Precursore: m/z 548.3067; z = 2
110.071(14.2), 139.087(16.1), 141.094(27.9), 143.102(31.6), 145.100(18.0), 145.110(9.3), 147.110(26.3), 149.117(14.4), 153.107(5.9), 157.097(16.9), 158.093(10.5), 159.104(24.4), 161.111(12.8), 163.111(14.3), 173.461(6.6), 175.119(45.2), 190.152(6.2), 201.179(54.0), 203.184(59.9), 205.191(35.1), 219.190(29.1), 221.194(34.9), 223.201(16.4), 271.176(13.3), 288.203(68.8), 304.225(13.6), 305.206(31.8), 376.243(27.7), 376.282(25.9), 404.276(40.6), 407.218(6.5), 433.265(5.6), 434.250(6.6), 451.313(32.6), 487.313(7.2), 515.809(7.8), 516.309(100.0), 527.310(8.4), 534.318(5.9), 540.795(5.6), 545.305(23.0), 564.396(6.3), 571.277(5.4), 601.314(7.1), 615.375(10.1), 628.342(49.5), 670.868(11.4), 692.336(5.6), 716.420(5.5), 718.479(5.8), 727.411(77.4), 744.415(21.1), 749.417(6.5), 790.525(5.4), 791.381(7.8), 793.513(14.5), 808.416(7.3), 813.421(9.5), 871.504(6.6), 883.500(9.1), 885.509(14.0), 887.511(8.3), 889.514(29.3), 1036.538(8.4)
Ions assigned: y1-17 (158.093) | y1 (175.119) | y2-17 (271.176) | y2 (288.203) | a1 (376.282) | b1 (404.276) | prec-64^2 (516.309) | y5 (545.305) | b4-64 (615.375) | y6-64 (628.342) | y6 (692.336) | b5-64 (744.415) | b5 (808.416)
Likeliest peptide: [iTRAQ8plex]-VM[Oxidation]GAELR
ID confidence: 70%
Lower-ranked matches: [iTRAQ8plex]-VM[Oxidation]GAEIR [25%]
Mass alone cannot separate the I and L versions.
Observed mass: 1094.599 Da

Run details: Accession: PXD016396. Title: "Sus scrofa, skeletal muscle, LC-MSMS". Sampled organism(s): Sus scrofa domesticus. The proteins were cleaved with trypsin. The instrument was Orbitrap Fusion, and the fragmentation method was HCD.